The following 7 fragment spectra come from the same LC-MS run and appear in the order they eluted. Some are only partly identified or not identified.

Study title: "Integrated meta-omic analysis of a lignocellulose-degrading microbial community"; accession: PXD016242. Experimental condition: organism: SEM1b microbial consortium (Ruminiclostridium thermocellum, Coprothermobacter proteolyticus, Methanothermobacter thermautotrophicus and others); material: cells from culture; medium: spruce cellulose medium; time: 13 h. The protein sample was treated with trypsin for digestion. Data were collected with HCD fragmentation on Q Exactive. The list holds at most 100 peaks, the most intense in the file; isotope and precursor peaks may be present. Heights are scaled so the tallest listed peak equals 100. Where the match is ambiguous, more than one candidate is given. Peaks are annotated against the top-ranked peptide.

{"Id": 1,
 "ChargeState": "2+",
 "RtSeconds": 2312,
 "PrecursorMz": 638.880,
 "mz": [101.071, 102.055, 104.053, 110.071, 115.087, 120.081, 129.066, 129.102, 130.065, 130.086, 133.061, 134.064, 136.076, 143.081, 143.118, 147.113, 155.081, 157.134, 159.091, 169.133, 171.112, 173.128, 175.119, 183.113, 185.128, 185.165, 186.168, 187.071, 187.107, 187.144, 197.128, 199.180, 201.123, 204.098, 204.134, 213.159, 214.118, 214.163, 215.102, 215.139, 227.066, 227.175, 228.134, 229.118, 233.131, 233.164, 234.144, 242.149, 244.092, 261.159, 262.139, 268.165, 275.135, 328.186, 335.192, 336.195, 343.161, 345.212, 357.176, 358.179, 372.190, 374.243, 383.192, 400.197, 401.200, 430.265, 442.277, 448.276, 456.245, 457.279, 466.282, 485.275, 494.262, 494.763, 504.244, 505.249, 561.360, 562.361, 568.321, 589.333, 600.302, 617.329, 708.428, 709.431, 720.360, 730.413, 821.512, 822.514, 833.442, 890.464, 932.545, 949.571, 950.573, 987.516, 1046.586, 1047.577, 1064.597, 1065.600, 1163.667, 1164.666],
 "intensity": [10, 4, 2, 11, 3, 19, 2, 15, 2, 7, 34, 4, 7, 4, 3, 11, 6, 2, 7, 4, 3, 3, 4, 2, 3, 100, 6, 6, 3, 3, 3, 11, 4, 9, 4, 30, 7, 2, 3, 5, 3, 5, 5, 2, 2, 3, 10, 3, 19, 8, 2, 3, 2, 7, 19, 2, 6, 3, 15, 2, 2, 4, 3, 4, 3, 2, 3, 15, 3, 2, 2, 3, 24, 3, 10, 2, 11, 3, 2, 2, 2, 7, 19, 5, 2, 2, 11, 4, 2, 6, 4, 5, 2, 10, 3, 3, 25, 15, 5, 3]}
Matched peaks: 147.113 y1 +K, 234.144 y2 +S, 335.192 y3 +T, 448.276 y4 +L, 561.360 y5 +L, 708.428 y6 +F, 821.512 y7 +L, 949.571 y8 +Q, 1064.597 y9 +D, 1163.667 y10 +V, 213.159 b2 +IV, 328.186 b3 +D, 456.245 b4 +Q, 129.102 y1-H2O, 130.086 y1-NH3, 430.265 y4-H2O, 932.545 y8-NH3, 466.282 y8-H2O 2+, 1046.586 y9-H2O, 1047.577 y9-NH3, 185.165 a2, 187.107 int(VD-CO), 187.144 int(LT-CO), 197.128 int(LT-H2O), 199.180 int(LL-CO), 215.102 int(VD), 215.139 int(LT), 227.175 int(LL), 233.164 int(LF-CO), 242.149 int(QL), 244.092 int(DQ), 261.159 int(LF), 343.161 int(VDQ), 357.176 int(DQL), 374.243 int(LFL), 504.244 int(DQLF), 101.071 immonium Q, 120.081 immonium F, 186.168 a2 13C, 214.163 b2 13C, 336.195 y3 13C, 358.179 int(DQL) 13C, 505.249 int(DQLF) 13C, 562.361 y5 13C, 709.431 y6 13C, 822.514 y7 13C, 950.573 y8 13C, 1065.600 y9 13C, 1164.666 y10 13C
Peptide: IVDQLFLLTSK
How sure: 99%
Modifications: none
Monoisotopic mass: 1275.7438 Da
Source protein: Ribosome-binding ATPase YchF (ychF, A3DDT2)
Position in protein: 188-198
Observed mass: 1275.745 Da

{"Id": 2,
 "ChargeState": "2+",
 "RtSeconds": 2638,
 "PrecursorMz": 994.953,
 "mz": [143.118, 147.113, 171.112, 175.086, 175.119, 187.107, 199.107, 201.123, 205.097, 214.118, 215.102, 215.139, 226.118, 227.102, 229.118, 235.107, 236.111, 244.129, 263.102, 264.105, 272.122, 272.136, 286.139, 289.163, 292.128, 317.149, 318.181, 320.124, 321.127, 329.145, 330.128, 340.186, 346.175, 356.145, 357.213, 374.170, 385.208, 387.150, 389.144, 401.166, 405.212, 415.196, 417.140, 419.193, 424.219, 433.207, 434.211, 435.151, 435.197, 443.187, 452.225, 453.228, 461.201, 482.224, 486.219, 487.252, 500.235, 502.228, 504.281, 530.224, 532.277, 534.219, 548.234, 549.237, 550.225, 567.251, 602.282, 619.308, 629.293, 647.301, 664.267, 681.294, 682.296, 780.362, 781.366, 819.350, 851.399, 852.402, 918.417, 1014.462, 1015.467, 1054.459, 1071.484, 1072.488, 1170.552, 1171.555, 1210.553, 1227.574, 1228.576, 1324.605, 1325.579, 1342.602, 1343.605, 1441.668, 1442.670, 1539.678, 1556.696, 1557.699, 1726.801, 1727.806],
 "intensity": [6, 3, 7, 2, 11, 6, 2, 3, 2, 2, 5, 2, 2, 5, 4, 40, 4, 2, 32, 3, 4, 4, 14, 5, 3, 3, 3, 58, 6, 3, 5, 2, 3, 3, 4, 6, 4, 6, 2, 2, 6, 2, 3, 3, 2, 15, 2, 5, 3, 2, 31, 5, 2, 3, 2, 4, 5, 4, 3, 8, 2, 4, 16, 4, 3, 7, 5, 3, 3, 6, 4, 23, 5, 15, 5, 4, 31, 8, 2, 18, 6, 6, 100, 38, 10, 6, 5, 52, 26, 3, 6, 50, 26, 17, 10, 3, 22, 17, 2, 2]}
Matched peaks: 175.119 y1 +R, 289.163 y2 +N, 452.225 y3 +Y, 567.251 y4 +D, 681.294 y5 +N, 780.362 y6 +V, 851.399 y7 +A, 1014.462 y8 +Y, 1071.484 y9 +G, 1170.552 y10 +V, 1227.574 y11 +G, 1342.602 y12 +D, 1441.668 y13 +V, 1556.696 y14 +D, 1726.801 y16 +GL, 263.102 b2 +DF, 320.124 b3 +G, 433.207 b4 +L, 548.234 b5 +D, 647.301 b6 +V, 819.350 b8 +DG, 918.417 b9 +V, 272.136 y2-NH3, 434.211 y3-H2O, 435.197 y3-NH3, 549.237 y4-H2O, 550.225 y4-NH3, 664.267 y5-NH3, 1054.459 y9-NH3, 1210.553 y11-NH3, 1325.579 y12-NH3, 1539.678 y14-NH3, 415.196 b4-H2O, 530.224 b5-H2O, 629.293 b6-H2O, 235.107 a2, 292.128 a3, 405.212 a4, 619.308 a6, 143.118 int(GL-CO), 171.112 int(GL), 187.107 int(DV-CO), 201.123 int(LD-CO), 205.097 int(FG), 214.118 int(VN), 215.102 int(DV), 229.118 int(LD), 272.122 int(VDG), 286.139 int(GLD), 318.181 int(FGL), 329.145 int(VND), 330.128 int(DVD), 385.208 int(GLDV), 387.150 int(DVDG), 236.111 a2 13C, 264.105 b2 13C, 321.127 b3 13C, 453.228 y3 13C, 682.296 y5 13C, 781.366 y6 13C, 852.402 y7 13C, 1015.467 y8 13C, 1072.488 y9 13C, 1171.555 y10 13C, 1228.576 y11 13C, 1343.605 y12 13C, 1442.670 y13 13C, 1557.699 y14 13C, 1727.806 y16 13C
Peptide: DFGLDVDGVGYAVNDYNR
How sure: 75%
Observed mass: 1987.891 Da

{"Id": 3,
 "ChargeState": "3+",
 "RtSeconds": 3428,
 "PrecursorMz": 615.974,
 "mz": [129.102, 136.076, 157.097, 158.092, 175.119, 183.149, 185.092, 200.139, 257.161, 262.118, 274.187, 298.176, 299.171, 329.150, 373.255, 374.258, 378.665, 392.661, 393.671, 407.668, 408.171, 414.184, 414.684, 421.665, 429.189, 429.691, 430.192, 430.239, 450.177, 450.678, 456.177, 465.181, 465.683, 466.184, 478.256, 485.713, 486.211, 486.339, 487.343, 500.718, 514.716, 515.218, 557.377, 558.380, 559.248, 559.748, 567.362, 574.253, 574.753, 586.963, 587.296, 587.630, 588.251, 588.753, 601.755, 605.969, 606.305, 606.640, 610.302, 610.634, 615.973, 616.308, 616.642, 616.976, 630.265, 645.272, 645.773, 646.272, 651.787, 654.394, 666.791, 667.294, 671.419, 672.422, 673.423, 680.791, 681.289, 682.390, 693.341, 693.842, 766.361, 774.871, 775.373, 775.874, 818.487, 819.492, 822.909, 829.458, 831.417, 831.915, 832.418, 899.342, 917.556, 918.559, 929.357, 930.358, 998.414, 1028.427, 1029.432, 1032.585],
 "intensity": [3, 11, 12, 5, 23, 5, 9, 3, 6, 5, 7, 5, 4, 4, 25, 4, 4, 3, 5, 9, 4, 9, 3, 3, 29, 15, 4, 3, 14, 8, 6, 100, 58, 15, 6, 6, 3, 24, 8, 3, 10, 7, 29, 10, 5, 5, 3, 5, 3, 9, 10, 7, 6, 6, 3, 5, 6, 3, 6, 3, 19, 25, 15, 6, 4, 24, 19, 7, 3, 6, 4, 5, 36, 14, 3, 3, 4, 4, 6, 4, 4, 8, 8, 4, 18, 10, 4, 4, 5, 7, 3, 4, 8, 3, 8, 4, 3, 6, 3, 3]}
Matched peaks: 175.119 y1 +R, 274.187 y2 +V, 373.255 y3 +V, 486.339 y4 +I, 557.377 y5 +A, 671.419 y6 +N, 818.487 y7 +F, 917.556 y8 +V, 1032.585 y9 +D, 693.341 y12 2+ +SVE(ca), 774.871 y13 2+ +Y, 831.417 y14 2+ +L, 586.963 y15 3+ +P, 185.092 b2 +SP, 298.176 b3 +L, 929.357 b8, 1028.427 b9 +V, 158.092 y1-NH3, 257.161 y2-NH3, 654.394 y6-NH3, 766.361 y13-NH3 2+, 157.097 a2, 610.302 prec-NH3 3+, 615.973 prec 3+, 262.118 int(FN), 299.171 int(NAI), 136.076 immonium Y, 374.258 y3 13C, 487.343 y4 13C, 558.380 y5 13C, 587.296 y15 3+ 13C, 587.630 y15 3+ 13C2, 610.634 prec-NH3 3+ 13C, 616.308 prec 3+ 13C, 616.642 prec 3+ 13C2, 616.976 prec 3+ 13C3, 672.422 y6 13C, 673.423 y6 13C2, 693.842 y12 2+ 13C, 775.373 y13 2+ 13C, 775.874 y13 2+ 13C2, 819.492 y7 13C, 831.915 y14 2+ 13C, 832.418 y14 2+ 13C2, 918.559 y8 13C, 930.358 b8 13C, 1029.432 b9 13C
Peptide: SPLYSVEDVFNAIVVR with a calcium ion in place of two protons (+37.947 Da); the site is not settled
How sure: 90%
Source protein: Homoserine dehydrogenase (Cthe_1376, A3DF79)
Position in protein: 267-282
Observed mass: 1844.900 Da

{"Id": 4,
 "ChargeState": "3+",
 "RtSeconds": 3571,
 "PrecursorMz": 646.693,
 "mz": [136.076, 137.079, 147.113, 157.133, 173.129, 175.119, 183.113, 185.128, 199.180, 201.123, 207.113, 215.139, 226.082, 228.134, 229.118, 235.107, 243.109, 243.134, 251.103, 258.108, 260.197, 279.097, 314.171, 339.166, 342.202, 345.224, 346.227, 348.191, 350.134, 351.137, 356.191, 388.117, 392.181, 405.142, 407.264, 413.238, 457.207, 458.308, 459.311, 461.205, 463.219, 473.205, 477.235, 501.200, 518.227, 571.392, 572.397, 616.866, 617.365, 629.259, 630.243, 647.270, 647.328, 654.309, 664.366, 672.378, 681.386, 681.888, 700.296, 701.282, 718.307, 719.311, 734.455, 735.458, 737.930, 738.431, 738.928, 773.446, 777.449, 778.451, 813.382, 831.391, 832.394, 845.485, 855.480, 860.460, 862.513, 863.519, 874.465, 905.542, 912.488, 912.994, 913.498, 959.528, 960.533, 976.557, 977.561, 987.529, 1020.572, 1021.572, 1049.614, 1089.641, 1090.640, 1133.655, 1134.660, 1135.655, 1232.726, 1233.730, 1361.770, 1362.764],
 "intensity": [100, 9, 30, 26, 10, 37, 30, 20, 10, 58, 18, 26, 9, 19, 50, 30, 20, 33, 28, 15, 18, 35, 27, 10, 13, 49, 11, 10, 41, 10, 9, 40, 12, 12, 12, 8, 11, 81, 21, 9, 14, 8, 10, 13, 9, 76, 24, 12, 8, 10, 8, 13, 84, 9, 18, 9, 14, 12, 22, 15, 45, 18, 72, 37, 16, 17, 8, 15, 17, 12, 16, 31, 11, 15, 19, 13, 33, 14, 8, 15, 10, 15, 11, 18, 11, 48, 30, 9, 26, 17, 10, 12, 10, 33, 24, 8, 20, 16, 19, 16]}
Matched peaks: 147.113 y1 +K, 260.197 y2 +I, 407.264 y3 +F, 664.366 y5 +QE, 777.449 y6 +I, 905.542 y7 +K, 1020.572 y8 +D, 1133.655 y9 +I, 1232.726 y10 +V, 616.866 y10 2+, 1361.770 y11 +E, 681.386 y11 2+, 737.930 y12 2+ +I, 773.446 y13 2+ +A, 912.488 y15 2+ +DY, 229.118 b2 +ID, 392.181 b3 +Y, 463.219 b4 +A, 672.378 y11-H2O 2+, 201.123 a2, 314.171 int(AIE), 342.202 int(IEV), 348.191 int(YAI), 350.134 int(DYA), 413.238 int(AIEV), 477.235 int(YAIE), 136.076 immonium Y, 137.079 immonium Y 13C, 351.137 int(DYA) 13C, 617.365 y10 2+ 13C, 681.888 y11 2+ 13C, 738.431 y12 2+ 13C, 738.928 y12 2+ 13C2, 778.451 y6 13C, 912.994 y15 2+ 13C, 913.498 y15 2+ 13C2, 1021.572 y8 13C, 1134.660 y9 13C, 1135.655 y9 13C2, 1233.730 y10 13C, 1362.764 y11 13C
Peptide: IDYAIEVIDKIQEFIK isolated at M+1
How sure: 99%
Modifications: none
Monoisotopic mass: 1936.0557 Da
Source protein: Type 3 secretion system ATPase (Cthe_0468, A3DCM7)
Position in protein: 401-416
Observed mass: 1937.057 Da (M+1 peak)

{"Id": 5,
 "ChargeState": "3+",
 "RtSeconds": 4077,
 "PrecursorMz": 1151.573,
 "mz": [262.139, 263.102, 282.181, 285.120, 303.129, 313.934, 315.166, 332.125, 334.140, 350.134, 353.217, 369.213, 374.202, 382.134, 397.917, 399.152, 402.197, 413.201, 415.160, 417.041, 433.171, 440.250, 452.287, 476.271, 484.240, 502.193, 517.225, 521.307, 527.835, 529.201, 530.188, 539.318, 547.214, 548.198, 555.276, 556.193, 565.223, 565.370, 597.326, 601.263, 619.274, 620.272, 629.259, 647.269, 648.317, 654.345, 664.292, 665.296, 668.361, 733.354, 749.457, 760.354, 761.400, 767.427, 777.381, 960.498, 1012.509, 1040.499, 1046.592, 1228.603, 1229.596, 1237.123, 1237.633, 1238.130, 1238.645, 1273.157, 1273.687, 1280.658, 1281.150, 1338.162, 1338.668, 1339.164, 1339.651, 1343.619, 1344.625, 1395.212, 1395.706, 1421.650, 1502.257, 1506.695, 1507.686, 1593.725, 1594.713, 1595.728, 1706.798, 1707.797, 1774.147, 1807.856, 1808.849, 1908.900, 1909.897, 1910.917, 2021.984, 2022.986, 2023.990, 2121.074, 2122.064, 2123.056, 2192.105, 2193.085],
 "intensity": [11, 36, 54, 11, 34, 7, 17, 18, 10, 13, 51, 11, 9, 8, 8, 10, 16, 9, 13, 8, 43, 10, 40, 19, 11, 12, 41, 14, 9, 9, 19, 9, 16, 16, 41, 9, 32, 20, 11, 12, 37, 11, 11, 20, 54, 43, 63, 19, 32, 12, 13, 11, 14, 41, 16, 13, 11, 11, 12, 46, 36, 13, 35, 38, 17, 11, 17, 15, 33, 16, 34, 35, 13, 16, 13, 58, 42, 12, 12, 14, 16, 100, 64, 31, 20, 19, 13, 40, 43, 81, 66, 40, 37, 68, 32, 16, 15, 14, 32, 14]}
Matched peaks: 262.139 y2 +DK, 476.271 y4 +TL, 648.317 y6 +GD, 761.400 y7 +L, 960.498 y9 +AQ, 1228.603 y11 +HM, 1343.619 y12 +D, 1506.695 y13 +Y, 1593.725 y14 +S, 1706.798 y15 +I, 1807.856 y16 +T, 1908.900 y17 +T, 2021.984 y18 +I, 2121.074 y19 +V, 2192.105 y20 +A, 1237.123 y23 2+ +PLA, 1280.658 y24 2+ +S, 1338.162 y25 2+ +D, 263.102 b2 +FD, 350.134 b3 +S, 565.223 b5 +TN, 664.292 b6 +V, 777.381 b7 +I, 332.125 b3-H2O, 433.171 b4-H2O, 547.214 b5-H2O, 548.198 b5-NH3, 647.269 b6-NH3, 760.354 b7-NH3, 282.181 int(PLA), 285.120 int(STN-H2O), 303.129 int(STN), 315.166 int(TNV), 353.217 int(PLAA), 369.213 int(SPLA), 402.197 int(STNV), 413.201 int(IDSP), 452.287 int(PLAAV), 565.370 int(PLAAVI), 665.296 b6 13C, 1229.596 y11 13C, 1237.633 y23 2+ 13C, 1238.130 y23 2+ 13C2, 1281.150 y24 2+ 13C, 1338.668 y25 2+ 13C, 1339.164 y25 2+ 13C2, 1344.625 y12 13C, 1507.686 y13 13C, 1707.797 y15 13C, 1808.849 y16 13C, 1909.897 y17 13C, 2022.986 y18 13C, 2023.990 y18 13C2, 2122.064 y19 13C, 2123.056 y19 13C2
Peptide: FDSTNVIDSPLAAVITTISYDHMAQLGDTLDK isolated at M+1
How sure: 99%
Modifications: none
Monoisotopic mass: 3450.6865 Da
Source protein: Dihydrofolate synthase/folylpolyglutamate synthase (Cthe_1384, A3DF87)
Position in protein: 149-180
Observed mass: 3451.697 Da (M+1 peak)

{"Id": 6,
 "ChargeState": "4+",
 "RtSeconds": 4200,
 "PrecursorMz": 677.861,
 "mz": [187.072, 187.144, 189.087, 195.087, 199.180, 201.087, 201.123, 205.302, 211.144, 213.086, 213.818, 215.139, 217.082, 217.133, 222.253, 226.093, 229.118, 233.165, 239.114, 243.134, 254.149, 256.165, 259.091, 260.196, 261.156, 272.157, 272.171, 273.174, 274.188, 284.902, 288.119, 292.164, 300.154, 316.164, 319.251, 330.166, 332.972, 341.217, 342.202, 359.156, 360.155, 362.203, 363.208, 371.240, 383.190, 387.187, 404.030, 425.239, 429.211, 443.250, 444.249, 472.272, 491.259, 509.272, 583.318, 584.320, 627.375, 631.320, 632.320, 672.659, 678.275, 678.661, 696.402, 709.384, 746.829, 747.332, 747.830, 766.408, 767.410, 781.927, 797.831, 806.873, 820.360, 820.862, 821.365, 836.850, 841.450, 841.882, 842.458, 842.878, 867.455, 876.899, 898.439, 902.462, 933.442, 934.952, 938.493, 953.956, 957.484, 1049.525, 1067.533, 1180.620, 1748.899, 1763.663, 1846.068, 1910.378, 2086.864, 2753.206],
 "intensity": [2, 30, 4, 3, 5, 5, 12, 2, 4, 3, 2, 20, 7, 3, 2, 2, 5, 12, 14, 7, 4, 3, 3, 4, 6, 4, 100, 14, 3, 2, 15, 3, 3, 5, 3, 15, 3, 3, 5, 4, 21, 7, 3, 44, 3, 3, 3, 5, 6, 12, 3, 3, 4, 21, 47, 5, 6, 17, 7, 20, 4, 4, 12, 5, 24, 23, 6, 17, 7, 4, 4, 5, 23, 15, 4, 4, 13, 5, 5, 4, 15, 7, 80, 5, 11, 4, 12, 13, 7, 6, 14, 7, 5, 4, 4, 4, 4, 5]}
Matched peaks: 261.156 y2 +NK, 362.203 y3 +T, 509.272 y4 +F, 709.384 y6 +SI, 766.408 y7 +G, 867.455 y8 +T, 938.493 y9 +A, 1067.533 y10 +E, 1180.620 y11 +L, 215.139 b2 +TL, 330.166 b3 +D, 443.250 b4 +L, 627.375 b6 +IA, 957.484 b9 +SEN, 491.259 y4-H2O, 1049.525 y10-H2O, 425.239 b4-H2O, 187.144 a2, 288.119 int(ASE), 300.154 int(EAV), 342.202 int(LDL), 359.156 int(ASEA), 387.187 int(SEAV), 363.208 y3 13C, 444.249 b4 13C, 767.410 y7 13C
Peptide: TLDLIASENLASEAVLEATGSIFTNK isolated at M+1
How sure: 99%
Modifications: none
Monoisotopic mass: 2706.3964 Da
Source protein: Serine hydroxymethyltransferase (glyA, B5Y8G6)
Position in protein: 27-52
Observed mass: 2707.415 Da (M+1 peak)

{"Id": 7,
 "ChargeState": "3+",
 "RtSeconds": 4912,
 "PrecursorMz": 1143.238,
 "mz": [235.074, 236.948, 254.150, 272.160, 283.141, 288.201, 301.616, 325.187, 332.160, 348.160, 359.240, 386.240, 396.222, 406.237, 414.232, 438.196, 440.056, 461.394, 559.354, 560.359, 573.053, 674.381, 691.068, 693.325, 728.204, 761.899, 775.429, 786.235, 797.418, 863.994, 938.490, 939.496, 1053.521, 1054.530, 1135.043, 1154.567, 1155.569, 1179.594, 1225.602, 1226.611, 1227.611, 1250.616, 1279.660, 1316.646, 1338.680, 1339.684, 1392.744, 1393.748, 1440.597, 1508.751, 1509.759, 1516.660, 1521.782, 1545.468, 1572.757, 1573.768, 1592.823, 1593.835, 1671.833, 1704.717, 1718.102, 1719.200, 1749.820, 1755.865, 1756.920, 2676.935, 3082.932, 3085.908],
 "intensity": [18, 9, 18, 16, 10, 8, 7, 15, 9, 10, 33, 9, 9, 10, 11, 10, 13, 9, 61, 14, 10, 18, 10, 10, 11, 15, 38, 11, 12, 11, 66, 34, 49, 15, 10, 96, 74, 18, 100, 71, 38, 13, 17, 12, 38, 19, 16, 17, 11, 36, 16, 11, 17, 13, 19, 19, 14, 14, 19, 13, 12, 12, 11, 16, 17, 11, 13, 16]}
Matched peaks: 288.201 y2 +LR, 359.240 y3 +A, 559.354 y5 +SL, 674.381 y6 +D, 775.429 y7 +T, 938.490 y8 +Y, 1053.521 y9 +D, 1154.567 y10 +T, 1225.602 y11 +A, 1338.680 y12 +L, 1572.757 y14 +SM(ox), 1671.833 y15 +V, 272.160 b3 +GLT, 414.232 b5 +AA, 1279.660 b14, 1392.744 b15 +L, 1521.782 b16 +E, 1592.823 b17 +A, 1508.751 y14-CH4SO, 254.150 b3-H2O, 325.187 b4-H2O, 396.222 b5-H2O, 386.240 a5, 235.074 int(SM(ox)), 332.160 int(M(ox)LA), 348.160 int(SM(ox)L), 560.359 y5 13C, 939.496 y8 13C, 1054.530 y9 13C, 1155.569 y10 13C, 1226.611 y11 13C, 1227.611 y11 13C2, 1339.684 y12 13C, 1393.748 b15 13C, 1509.759 y14-CH4SO 13C, 1573.768 y14 13C, 1593.835 b17 13C
Peptide: GLTAASGIDALTHALEAYVSM(ox)LATDYTDSLALR isolated at M+1
How sure: 99%
Modifications: oxidation on M21
Monoisotopic mass: 3425.7025 Da
Source protein: Aldehyde-alcohol dehydrogenase (Cthe_0423, A3DCI2)
Position in protein: 652-684
Observed mass: 3426.692 Da (M+1 peak)